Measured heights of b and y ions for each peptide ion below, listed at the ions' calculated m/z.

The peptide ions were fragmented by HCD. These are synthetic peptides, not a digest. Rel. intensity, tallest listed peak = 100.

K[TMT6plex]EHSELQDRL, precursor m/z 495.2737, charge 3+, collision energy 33
132.10 1 "y1"
288.20 17 "y2"
312.69 65 "b3^2+"
356.20 25 "b4^2+"
403.23 5 "y3"
420.72 24 "b5^2+"
477.27 8 "b6^2+"
487.31 100 "b2"
499.26 25 "y8^2+"
531.29 22 "y4"
541.30 4 "b7^2+"
598.81 6 "b8^2+"
624.37 5 "b3"
644.37 33 "y5"
773.42 26 "y6"
860.45 70 "y7"
997.51 3 "y8"

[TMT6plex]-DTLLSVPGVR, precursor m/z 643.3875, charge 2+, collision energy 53
175.12 100 "y1"
274.19 5 "y2"
331.21 4 "y3"
345.20 93 "b1"
428.26 35 "y4"
446.24 94 "b2"
527.33 5 "y5"
559.33 71 "b3"
614.36 4 "y6"
672.41 25 "b4"
727.45 2 "y7"
759.45 11 "b5"
840.53 2 "y8"
941.58 3 "y9"

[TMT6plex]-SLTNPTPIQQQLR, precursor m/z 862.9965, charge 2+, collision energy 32
175.12 38 "y1"
317.20 62 "b1"
430.29 50 "b2"
531.33 56 "b3"
544.32 6 "y4"
645.38 100 "b4"
672.38 12 "y5"
742.43 6 "b5"
843.48 50 "b6"
882.52 50 "y7"
983.56 12 "y8"
1053.61 12 "b8"
1080.62 88 "y9"
1181.67 6 "b9"
1194.66 31 "y10"
1295.71 31 "y11"
1408.79 12 "y12"
1550.87 6 "b12"

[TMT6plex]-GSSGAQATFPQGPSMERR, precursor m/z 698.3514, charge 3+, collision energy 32
166.11 50 "y2^2+"
175.12 62 "y1"
331.22 66 "y2"
388.20 10 "y6^2+"
416.71 24 "y7^2+"
518.28 26 "b4"
529.26 100 "y9^2+"
589.31 29 "b5"
602.80 29 "y10^2+"
653.32 10 "y11^2+"
688.84 22 "y12^2+"
717.37 54 "b6"
775.39 12 "y6"
788.41 42 "b7"
832.41 18 "y7"
889.46 57 "b8"
959.97 45 "b17^2+"
960.47 27 "y8"
1036.53 51 "b9"
1057.52 32 "y9"

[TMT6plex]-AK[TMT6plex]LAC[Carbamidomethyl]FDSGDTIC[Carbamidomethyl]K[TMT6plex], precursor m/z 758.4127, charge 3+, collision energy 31
268.66 2 "y2^2+"
301.21 4 "b1"
325.20 2 "y3^2+"
329.74 6 "b2^2+"
375.72 1 "y4^2+"
376.28 17 "y1"
386.28 8 "b3^2+"
421.80 19 "b4^2+"
501.81 20 "b5^2+"
536.31 56 "y2"
575.35 15 "b6^2+"
632.86 100 "b7^2+"
649.39 18 "y3"
658.47 2 "b2"
676.38 22 "b8^2+"
704.89 13 "b9^2+"
750.44 34 "y4"
762.40 66 "b10^2+"
771.55 2 "b3"
812.92 34 "b11^2+"
842.59 5 "b4"
865.47 9 "y5"
869.47 18 "b12^2+"
922.49 16 "y6"
949.48 6 "b13^2+"
987.02 5 "y13^2+"
1002.62 3 "b5"
1009.52 42 "y7"
1124.55 15 "y8"
1149.69 2 "b6"
1264.71 5 "b7"
1271.61 7 "y9"
1351.74 1 "b8"
1408.77 1 "b9"
1431.64 5 "y10"
1502.68 3 "y11"
1523.79 3 "b10"
1615.77 2 "y12"
1624.84 1 "b11"

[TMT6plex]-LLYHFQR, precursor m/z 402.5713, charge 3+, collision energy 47
175.12 31 "y1"
294.16 2 "y4^2+"
303.18 10 "y2"
343.25 100 "b1"
450.25 20 "y3"
456.34 34 "b2"
587.30 4 "y4"
619.40 4 "b3"

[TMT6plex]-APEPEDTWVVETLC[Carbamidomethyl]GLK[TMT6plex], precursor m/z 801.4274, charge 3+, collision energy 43
301.21 46 "b1"
376.28 99 "y1"
489.36 23 "y2"
527.30 100 "b3"
546.38 79 "y3"
706.41 75 "y4"
753.40 26 "b5"
819.50 12 "y5"
868.42 72 "b6"
920.54 13 "y6"
969.47 74 "b7"
1049.59 7 "y7"
1148.65 5 "y8"
1155.55 19 "b8"
1254.62 7 "b9"

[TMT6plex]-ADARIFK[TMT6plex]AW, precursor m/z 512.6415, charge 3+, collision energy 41
205.10 8 "y1"
276.13 4 "y2"
301.21 14 "b1"
322.19 13 "b4^2+"
416.23 100 "b2"
487.27 14 "b3"
525.33 3 "y6^2+"
560.85 70 "y7^2+"
633.39 14 "y3"
643.37 2 "b4"
780.46 24 "y4"
893.54 13 "y5"
903.52 11 "b6"

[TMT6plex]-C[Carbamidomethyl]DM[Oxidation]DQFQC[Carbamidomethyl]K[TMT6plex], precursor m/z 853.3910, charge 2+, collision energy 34
376.28 33 "y1"
390.20 31 "b1"
505.23 100 "b2"
536.31 48 "y2"
664.36 40 "y3"
767.29 33 "b4"
811.43 29 "y4"
939.49 70 "y5"
1042.42 8 "b6"
1054.52 11 "y6"
1201.55 12 "y7"

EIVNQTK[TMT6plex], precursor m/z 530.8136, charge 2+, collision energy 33
243.13 62 "b2"
342.20 8 "b3"
360.22 11 "y4^2+"
376.28 61 "y1"
409.75 4 "y5^2+"
456.25 4 "b4"
477.32 100 "y2"
584.30 3 "b5"
605.38 46 "y3"
719.42 76 "y4"
818.49 25 "y5"

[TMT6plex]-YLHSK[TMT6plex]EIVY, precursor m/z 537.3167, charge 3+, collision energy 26
182.08 35 "y1"
281.15 35 "y2"
322.19 43 "b3^2+"
365.71 13 "b4^2+"
393.23 13 "b1"
394.23 4 "y3"
506.32 57 "b2"
544.34 26 "b5^2+"
608.86 96 "b6^2+"
609.36 100 "y8^2+"
643.38 17 "b3"
665.40 100 "b7^2+"
714.93 30 "b8^2+"
880.53 9 "y5"
967.57 22 "y6"

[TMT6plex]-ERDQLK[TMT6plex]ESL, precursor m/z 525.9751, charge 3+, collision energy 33
132.10 13 "y1"
219.13 22 "y2"
258.16 9 "b2^2+"
315.67 100 "b3^2+"
359.21 4 "b1"
379.70 13 "b4^2+"
609.36 9 "y8^2+"
630.34 9 "b3"
705.43 13 "y4"
818.52 4 "y5"
946.58 13 "y6"

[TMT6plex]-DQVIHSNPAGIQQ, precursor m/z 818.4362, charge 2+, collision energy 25
147.08 2 "y1"
275.14 17 "y2"
345.20 7 "b1"
388.22 2 "y3"
445.24 3 "y4"
455.25 2 "b6^2+"
473.26 3 "b2"
512.27 29 "b7^2+"
560.80 13 "b8^2+"
572.32 12 "b3"
582.31 8 "y11^2+"
596.32 49 "b9^2+"
613.33 51 "y6"
624.83 90 "b10^2+"
681.37 95 "b11^2+"
685.41 25 "b4"
727.37 5 "y7"
745.40 100 "b12^2+"
814.41 3 "y8"
822.47 22 "b5"
909.50 12 "b6"
951.46 8 "y9"
1023.54 41 "b7"
1064.55 2 "y10"
1191.63 7 "b9"
1248.65 4 "b10"
1291.68 1 "y12"
1361.74 11 "b11"

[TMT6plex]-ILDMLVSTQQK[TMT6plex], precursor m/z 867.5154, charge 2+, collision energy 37
343.25 69 "b1"
376.28 41 "y1"
456.34 20 "b2"
504.33 26 "y2"
571.37 100 "b3"
632.39 18 "y3"
702.41 47 "b4"
733.44 21 "y4"
815.49 54 "b5"
820.47 55 "y5"
914.56 37 "b6"
919.54 32 "y6"
1001.59 15 "b7"
1032.63 19 "y7"
1102.64 2 "b8"
1163.67 27 "y8"
1230.70 4 "b9"
1278.69 16 "y9"
1358.76 4 "b10"
1391.78 20 "y10"